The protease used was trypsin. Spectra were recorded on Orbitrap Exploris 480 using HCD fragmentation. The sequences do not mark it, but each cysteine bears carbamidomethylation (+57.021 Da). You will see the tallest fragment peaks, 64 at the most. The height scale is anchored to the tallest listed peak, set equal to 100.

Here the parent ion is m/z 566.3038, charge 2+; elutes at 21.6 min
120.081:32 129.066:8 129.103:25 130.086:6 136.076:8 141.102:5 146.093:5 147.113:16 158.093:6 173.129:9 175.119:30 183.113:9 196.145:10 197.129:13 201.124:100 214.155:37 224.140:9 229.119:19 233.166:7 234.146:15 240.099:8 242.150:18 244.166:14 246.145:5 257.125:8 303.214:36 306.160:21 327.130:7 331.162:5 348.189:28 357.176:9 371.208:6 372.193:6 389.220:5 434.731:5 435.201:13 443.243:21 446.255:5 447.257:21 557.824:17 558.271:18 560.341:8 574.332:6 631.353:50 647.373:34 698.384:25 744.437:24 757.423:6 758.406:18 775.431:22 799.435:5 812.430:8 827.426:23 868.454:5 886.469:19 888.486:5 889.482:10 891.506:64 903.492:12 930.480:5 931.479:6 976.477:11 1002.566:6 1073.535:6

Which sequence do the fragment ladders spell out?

The 2+ precursor ion, m/z 566.3038, has neutral mass 1130.593 Da.

The y ions, taken from the C-terminus, build up from water plus a proton (19.018):
y1 147.113: +128.095 = K
y2 234.146: +87.033 = S
y3 348.189: +114.043 = N
y4 447.257: +99.068 = V
y5 560.341: +113.084 = L/I
y6 647.373: +87.032 = S
y7 775.431: +128.058 = Q
y8 903.492: +128.061 = Q
From the last y ion to the intact peptide (MH+): 228.11 = maybe D + L/I, or E + V, or M + P; order not shown

b ions: N-terminus first, starting mass one proton (1.007):
b2 229.119: +228.112 = maybe D + L/I, or E + V, or M + P; order not shown
b3 357.176: +128.057 = Q

Partial sequence: (228.112 Da)QQSLVNSK. L stands for leucine or isoleucine, which have the same mass.

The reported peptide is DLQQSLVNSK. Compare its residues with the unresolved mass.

The gap of 228.112 is DL, calculated 228.111.
Whole peptide: calculated 1130.593 Da, measured 1130.593.

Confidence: 99%
Assignments:
* 147.113 = y1
* 234.146 = y2
* 348.189 = y3
* 447.257 = y4
* 560.341 = y5
* 647.373 = y6
* 775.431 = y7
* 903.492 = y8
* 229.119 = b2
* 357.176 = b3
* 129.103 = y1-18
* 130.086 = y1-17
* 331.162 = y3-17
* 757.423 = y7-18
* 758.406 = y7-17
* 886.469 = y8-17
* 443.243 = y8-18(2+)
* 201.124 = a2
Further peaks fit a co-eluting peptide: QIFLGGVDKR [z=2] - y1 175.119, b2 242.150, y2 303.214, b3 389.220, y5 574.332, y6 631.353, y7 744.437, y8 891.506